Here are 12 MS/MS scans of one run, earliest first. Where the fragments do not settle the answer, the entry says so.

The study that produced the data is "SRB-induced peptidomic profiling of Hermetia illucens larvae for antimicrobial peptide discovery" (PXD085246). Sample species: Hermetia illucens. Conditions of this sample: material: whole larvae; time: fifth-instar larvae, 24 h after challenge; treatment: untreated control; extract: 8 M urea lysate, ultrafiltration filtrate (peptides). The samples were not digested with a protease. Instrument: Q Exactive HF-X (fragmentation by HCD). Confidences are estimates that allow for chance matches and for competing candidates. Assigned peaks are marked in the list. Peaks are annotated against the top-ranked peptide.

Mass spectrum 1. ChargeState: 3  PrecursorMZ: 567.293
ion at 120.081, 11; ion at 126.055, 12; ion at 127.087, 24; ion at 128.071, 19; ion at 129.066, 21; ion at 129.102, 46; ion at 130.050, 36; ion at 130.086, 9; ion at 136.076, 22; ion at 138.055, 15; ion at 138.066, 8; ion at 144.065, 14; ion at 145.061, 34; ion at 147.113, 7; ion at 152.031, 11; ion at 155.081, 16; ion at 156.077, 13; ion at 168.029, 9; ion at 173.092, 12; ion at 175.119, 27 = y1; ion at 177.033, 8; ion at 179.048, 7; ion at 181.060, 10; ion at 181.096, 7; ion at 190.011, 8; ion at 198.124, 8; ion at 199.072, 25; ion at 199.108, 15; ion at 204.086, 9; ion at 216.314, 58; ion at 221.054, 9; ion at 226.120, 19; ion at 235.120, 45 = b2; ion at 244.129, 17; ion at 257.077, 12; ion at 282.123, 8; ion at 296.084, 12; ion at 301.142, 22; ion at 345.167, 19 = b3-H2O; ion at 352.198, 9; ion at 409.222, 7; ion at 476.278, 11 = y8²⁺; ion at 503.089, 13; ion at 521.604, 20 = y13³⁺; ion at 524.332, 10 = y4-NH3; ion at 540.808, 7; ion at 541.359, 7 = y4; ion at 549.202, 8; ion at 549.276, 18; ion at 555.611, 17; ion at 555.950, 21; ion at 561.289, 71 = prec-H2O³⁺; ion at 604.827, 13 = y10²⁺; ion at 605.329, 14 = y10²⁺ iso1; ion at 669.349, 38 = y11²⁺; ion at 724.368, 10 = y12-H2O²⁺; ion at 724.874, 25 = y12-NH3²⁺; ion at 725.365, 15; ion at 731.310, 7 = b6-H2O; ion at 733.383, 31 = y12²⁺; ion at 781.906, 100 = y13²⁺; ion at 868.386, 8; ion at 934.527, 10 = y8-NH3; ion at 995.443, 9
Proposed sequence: HPQEEQPQGQPIRR (secure)
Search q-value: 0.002
Species: Hermetia illucens
Order taken from the database: E5-Q6, P7-Q10, P11-R13

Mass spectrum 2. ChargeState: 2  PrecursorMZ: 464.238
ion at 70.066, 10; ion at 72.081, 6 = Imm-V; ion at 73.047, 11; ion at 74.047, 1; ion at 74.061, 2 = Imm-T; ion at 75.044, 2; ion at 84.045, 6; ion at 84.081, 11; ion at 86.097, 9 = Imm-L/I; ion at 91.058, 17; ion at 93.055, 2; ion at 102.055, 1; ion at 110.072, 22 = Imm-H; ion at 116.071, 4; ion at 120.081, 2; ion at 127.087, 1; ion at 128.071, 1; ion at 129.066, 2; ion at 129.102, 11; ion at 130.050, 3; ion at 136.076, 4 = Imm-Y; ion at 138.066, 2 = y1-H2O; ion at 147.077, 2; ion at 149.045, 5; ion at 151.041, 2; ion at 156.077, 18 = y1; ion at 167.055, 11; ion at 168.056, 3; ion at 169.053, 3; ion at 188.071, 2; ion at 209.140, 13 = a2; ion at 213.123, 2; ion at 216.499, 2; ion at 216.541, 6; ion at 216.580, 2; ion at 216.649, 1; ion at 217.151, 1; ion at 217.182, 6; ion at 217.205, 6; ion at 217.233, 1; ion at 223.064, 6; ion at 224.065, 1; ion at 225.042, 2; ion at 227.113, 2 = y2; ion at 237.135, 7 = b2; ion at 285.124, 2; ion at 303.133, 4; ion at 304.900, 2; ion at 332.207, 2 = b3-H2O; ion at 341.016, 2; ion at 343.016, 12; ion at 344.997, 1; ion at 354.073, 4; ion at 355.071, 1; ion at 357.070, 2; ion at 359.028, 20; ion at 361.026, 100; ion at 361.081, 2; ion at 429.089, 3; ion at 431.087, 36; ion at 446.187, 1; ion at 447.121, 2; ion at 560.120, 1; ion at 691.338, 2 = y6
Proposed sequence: HVLTYSAH (favoured)

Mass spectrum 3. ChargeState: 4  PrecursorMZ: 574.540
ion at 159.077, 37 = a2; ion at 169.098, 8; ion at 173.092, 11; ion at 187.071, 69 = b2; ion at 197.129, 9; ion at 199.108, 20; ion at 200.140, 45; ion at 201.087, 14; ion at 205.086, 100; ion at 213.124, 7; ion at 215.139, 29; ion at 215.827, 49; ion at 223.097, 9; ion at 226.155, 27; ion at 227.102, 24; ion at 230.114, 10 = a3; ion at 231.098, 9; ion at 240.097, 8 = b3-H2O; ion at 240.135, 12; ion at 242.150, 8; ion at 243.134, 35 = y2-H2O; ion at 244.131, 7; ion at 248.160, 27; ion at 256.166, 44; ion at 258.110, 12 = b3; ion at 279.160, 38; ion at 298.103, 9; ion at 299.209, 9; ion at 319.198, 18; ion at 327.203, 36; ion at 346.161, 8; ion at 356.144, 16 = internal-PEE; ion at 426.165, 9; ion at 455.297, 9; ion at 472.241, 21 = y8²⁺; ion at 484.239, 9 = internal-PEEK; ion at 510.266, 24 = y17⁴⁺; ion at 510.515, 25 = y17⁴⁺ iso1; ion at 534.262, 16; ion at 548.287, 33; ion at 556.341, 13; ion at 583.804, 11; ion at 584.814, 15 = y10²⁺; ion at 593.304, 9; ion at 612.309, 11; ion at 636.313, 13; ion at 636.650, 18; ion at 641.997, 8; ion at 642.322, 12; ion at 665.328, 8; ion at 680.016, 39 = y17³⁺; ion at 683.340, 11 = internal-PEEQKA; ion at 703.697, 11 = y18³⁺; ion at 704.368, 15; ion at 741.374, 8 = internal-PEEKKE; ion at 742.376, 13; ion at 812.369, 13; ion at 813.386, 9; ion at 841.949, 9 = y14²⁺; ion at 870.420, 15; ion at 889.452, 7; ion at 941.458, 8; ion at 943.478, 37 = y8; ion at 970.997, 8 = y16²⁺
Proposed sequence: ADAPEEKKEEPKPEEQKAEL (probable)
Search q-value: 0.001
Species: Hermetia illucens
Order taken from the database: A1-D2, K7-E10, P11-K12, P13-L20

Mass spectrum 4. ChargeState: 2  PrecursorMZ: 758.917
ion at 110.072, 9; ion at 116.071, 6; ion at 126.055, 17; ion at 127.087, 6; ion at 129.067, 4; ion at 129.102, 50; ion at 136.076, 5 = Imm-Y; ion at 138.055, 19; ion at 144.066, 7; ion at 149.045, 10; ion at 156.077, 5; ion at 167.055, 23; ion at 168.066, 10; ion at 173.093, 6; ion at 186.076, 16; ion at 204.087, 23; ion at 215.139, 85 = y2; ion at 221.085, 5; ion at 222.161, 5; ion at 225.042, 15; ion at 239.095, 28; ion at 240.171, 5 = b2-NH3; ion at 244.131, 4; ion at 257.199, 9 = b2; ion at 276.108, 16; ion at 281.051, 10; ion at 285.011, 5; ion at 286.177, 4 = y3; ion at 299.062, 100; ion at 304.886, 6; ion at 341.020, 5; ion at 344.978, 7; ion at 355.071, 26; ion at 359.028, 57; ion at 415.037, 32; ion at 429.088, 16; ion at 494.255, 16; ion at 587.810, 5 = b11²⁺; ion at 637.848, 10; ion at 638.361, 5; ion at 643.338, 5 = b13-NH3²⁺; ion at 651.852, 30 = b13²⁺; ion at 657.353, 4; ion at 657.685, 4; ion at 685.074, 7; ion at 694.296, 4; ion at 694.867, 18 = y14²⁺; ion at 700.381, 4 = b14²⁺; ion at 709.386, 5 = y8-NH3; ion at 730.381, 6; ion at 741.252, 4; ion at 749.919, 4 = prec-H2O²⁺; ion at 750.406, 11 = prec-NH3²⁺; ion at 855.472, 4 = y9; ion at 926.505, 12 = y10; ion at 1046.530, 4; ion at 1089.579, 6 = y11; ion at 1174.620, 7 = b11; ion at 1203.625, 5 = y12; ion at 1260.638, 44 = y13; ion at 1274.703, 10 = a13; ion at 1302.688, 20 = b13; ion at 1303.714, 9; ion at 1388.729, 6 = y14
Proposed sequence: KKGNYAERVGAGAPV (secure)
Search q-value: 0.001
Order taken from the database: E7-A11

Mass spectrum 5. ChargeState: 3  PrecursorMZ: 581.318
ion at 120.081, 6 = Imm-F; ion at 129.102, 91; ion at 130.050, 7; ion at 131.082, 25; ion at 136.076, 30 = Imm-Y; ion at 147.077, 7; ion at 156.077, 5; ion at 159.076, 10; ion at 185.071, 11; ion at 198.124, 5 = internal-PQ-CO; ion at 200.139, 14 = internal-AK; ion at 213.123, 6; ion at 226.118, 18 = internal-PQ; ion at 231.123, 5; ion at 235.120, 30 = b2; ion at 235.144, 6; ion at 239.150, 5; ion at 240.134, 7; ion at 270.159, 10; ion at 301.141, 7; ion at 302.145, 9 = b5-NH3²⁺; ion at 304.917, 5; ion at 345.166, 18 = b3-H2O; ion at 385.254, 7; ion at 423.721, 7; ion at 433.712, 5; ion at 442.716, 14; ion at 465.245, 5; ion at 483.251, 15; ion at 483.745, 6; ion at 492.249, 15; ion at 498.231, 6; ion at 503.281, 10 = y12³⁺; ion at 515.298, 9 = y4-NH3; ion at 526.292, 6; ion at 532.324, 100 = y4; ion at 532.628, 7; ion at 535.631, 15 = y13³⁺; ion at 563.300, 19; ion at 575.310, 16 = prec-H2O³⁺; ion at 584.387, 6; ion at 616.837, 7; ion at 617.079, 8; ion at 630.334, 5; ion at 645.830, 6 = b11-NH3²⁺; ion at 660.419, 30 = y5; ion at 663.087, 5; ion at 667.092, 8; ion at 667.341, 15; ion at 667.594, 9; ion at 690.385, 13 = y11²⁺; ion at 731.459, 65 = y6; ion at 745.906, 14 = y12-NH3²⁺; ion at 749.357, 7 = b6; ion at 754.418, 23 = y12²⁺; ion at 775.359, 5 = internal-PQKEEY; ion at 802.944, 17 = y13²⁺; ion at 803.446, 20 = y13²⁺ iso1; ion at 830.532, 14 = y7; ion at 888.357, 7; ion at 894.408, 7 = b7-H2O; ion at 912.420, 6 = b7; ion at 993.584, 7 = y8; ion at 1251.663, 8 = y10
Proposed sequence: HPQKEEYVAKPLRF (secure)
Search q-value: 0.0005
Species: Hermetia illucens
Order taken from the database: P11-F14

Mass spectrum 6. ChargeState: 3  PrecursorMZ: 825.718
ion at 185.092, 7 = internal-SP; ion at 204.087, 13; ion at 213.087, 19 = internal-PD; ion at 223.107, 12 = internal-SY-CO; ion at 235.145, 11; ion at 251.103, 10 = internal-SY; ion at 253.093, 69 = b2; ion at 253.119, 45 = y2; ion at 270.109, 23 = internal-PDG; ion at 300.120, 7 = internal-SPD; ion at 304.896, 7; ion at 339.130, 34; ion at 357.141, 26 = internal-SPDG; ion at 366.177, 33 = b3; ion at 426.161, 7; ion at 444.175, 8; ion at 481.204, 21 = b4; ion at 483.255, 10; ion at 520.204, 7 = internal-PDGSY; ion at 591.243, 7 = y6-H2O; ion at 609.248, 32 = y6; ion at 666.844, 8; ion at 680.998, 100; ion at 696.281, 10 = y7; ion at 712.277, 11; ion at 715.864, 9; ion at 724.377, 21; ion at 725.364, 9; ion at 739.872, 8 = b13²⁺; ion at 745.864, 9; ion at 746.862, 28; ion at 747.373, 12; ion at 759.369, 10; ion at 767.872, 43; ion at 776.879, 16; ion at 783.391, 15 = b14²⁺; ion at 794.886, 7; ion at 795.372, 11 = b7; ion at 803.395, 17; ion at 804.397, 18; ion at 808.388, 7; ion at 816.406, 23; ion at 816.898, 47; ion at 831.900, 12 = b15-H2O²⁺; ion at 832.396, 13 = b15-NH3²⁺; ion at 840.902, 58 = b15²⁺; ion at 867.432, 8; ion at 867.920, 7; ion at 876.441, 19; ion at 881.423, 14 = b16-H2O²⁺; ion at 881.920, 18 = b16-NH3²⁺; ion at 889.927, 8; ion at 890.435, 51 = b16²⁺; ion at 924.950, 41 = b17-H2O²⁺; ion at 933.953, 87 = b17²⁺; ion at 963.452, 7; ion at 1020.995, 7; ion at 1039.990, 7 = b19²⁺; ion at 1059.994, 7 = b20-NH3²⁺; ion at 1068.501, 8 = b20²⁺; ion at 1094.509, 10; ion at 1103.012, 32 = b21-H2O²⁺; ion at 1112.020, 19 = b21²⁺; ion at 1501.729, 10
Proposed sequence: DHIDKDAQIRSQASDVSPDGSYA (secure)
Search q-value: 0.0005
Species: Hermetia illucens
Order taken from the database: D1-H2, K5-A7, Q8-A13, P18-D19, Y22-A23

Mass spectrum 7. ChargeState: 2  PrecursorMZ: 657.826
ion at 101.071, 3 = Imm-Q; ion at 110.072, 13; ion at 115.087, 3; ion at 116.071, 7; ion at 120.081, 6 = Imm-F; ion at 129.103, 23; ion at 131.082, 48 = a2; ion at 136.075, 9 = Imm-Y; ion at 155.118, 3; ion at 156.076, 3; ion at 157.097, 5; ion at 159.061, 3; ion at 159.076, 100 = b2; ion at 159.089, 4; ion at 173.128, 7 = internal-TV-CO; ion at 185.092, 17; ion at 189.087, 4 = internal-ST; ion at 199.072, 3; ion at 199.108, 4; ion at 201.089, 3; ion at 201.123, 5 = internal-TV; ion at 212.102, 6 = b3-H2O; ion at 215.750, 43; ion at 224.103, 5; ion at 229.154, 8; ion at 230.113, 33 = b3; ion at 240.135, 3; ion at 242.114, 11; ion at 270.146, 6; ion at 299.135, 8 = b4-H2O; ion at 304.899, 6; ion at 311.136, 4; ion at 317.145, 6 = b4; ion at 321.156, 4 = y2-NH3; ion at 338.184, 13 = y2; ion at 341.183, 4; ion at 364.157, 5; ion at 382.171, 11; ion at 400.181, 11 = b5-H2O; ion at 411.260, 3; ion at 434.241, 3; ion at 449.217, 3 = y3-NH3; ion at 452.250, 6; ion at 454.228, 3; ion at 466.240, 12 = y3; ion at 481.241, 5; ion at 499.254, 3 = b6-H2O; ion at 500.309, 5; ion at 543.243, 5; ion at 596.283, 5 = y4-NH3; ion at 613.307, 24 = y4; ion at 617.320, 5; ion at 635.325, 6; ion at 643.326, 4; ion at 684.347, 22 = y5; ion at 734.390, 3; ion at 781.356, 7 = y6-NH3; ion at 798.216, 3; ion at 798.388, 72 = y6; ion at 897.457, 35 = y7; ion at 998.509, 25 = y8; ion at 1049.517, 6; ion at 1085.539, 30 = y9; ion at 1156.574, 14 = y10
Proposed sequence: SAASTVNAFQRY (secure)
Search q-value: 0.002
Species: Hermetia illucens
Order taken from the database: S1-A2, R11-Y12

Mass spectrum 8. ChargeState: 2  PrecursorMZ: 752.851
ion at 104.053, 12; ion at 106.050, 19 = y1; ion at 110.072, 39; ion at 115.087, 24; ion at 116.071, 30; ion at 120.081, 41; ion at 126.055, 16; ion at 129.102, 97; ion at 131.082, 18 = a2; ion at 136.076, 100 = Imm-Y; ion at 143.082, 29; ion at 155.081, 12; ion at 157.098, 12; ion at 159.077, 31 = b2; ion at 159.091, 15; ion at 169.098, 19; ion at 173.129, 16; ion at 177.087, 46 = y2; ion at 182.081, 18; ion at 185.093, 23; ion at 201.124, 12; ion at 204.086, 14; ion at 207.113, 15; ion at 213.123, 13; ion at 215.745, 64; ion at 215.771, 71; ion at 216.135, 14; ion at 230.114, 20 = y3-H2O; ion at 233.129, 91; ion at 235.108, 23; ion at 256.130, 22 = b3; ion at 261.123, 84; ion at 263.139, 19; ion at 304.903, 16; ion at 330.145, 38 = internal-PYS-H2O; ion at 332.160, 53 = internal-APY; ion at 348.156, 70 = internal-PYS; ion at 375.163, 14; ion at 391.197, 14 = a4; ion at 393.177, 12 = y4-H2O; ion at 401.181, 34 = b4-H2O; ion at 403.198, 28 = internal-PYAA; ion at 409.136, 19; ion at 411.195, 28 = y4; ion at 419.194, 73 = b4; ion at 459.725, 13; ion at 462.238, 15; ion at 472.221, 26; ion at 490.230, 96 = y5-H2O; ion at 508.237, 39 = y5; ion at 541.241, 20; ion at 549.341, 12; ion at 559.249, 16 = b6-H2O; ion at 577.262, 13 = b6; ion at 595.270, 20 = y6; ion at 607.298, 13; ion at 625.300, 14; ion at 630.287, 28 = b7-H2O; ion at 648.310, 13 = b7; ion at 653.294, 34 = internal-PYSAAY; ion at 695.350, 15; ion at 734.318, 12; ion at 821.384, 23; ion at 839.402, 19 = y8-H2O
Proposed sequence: SAPYSAAYVSPYAAS (secure)
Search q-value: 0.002
Species: Hermetia illucens
Order taken from the database: S1-A2, S5-A6, Y8-V9, Y12-A13

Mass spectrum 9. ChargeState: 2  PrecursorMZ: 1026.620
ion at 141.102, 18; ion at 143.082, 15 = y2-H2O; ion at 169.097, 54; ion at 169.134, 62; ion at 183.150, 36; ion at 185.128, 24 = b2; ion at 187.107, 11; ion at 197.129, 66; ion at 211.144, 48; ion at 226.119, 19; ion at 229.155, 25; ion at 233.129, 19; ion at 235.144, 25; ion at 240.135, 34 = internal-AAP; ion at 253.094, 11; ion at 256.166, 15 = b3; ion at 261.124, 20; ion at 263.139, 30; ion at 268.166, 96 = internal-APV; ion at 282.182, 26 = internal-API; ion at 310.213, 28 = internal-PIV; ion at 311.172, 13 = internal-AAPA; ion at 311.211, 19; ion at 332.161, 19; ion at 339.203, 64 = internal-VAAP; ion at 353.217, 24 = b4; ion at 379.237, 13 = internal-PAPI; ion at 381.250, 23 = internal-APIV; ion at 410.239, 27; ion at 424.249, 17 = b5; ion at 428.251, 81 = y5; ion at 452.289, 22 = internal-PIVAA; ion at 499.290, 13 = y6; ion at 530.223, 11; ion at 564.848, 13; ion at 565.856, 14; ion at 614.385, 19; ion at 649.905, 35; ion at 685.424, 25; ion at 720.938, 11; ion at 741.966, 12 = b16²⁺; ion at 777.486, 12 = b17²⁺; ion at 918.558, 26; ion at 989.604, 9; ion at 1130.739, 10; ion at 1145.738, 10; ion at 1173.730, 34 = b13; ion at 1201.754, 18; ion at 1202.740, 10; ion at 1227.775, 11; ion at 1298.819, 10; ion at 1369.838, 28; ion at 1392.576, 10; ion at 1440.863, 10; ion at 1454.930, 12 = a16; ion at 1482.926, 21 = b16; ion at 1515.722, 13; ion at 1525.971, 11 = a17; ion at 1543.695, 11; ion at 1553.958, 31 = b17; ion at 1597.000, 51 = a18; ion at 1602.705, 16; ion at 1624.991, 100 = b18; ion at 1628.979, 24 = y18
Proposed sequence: LAAPAPIVAARAAPLVAAPVAAA (probable)
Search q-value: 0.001
Species: Hermetia illucens
Order taken from the database: L1-A2, P6-A13, P14-V16, P19-A23

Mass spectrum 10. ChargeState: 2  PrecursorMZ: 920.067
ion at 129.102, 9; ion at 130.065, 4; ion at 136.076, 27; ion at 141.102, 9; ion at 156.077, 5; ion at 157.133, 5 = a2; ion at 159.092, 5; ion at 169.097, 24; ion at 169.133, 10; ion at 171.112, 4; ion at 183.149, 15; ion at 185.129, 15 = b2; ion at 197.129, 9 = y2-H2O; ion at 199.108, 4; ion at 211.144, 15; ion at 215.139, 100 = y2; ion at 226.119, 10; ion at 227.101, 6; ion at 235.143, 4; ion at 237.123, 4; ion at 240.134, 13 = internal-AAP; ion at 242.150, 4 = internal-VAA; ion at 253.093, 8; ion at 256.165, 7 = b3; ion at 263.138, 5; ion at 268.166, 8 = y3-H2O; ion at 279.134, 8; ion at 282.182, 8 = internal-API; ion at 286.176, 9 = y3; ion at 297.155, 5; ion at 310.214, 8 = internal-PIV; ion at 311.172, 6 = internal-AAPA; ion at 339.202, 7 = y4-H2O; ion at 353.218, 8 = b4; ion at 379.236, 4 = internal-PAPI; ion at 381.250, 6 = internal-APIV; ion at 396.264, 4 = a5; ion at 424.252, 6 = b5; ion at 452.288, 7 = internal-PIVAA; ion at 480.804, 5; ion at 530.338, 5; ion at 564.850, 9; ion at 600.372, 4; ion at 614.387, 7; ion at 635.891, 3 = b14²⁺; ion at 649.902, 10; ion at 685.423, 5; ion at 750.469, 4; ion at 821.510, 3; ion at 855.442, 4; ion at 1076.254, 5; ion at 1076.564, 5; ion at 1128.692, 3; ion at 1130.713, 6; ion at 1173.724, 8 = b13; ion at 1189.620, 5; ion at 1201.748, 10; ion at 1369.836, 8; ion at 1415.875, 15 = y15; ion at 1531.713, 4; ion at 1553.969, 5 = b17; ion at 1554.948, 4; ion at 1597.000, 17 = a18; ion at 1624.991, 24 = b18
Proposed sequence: LAAPAPIVAARAAPLVAAPV (favoured); else LAAPAPIVAARAAPVLAAPV (outside chance)
These differ by one swap of neighbours.

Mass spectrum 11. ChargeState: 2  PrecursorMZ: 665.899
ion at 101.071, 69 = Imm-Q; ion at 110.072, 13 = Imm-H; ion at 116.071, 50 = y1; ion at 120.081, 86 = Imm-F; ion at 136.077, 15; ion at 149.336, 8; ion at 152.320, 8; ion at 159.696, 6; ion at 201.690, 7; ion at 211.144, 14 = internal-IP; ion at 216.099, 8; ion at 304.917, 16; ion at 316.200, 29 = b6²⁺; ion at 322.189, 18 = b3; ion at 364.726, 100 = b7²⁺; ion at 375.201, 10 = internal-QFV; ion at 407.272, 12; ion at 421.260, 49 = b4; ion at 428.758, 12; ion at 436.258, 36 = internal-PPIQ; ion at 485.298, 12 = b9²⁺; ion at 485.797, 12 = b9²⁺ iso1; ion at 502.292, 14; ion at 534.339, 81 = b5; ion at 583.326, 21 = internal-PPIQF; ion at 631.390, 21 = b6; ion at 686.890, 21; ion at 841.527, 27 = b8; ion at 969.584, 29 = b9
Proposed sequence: ALHVIPPIQFVP (secure)
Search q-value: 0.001
Species: Hermetia illucens
Order taken from the database: A1-H3, F10-V11

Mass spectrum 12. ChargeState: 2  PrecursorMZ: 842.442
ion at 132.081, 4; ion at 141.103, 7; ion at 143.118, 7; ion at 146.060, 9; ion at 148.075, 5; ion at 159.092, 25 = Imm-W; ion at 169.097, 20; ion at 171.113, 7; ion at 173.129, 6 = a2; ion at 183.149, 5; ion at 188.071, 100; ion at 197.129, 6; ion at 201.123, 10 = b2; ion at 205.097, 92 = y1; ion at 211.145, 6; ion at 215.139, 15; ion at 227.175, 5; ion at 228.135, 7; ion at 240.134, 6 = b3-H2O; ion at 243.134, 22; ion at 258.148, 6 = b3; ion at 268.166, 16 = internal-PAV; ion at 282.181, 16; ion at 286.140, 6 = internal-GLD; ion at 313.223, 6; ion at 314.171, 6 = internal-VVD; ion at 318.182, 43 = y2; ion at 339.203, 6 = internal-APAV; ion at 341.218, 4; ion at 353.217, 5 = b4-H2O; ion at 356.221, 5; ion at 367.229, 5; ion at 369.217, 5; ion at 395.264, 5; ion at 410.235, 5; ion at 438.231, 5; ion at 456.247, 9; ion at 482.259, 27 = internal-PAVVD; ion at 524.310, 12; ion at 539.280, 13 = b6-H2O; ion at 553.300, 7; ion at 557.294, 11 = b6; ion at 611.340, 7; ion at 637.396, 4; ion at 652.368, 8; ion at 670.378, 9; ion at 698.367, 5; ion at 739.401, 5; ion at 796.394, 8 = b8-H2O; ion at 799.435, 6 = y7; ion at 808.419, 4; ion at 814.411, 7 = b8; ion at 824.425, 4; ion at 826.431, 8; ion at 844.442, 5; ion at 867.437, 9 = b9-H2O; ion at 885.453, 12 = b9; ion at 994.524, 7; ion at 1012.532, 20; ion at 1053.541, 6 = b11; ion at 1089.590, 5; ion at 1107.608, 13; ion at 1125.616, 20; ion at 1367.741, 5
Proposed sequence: SLGLDAWAAPAVVDLW (secure)
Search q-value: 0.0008
Species: Hermetia illucens
Order taken from the database: S1-L2, L4-A6, W7-A8, P10-A11, V12-D14